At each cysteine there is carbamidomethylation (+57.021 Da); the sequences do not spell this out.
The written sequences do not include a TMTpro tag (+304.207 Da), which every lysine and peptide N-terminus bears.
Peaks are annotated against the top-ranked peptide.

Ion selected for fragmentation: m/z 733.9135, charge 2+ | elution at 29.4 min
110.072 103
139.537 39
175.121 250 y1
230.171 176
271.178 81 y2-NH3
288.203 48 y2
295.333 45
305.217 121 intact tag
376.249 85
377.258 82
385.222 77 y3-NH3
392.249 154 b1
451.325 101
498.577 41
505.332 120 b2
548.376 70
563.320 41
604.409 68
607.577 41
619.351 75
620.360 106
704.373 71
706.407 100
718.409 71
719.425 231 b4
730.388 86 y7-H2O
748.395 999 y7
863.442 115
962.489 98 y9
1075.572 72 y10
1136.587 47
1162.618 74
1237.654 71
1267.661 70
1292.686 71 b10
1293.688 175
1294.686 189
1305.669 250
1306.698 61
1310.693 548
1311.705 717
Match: SIVDSGTTNLR 99%
Modifications: only the fixed ones; Intensity explained: 40%; Bond coverage: 5 of 10; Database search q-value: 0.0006; Measured neutral mass: 1465.812 Da

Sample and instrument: In terms of species, the sample is from Mus musculus. The peptides come from proteins digested with trypsin. Acquisition was done on Orbitrap Fusion Lumos.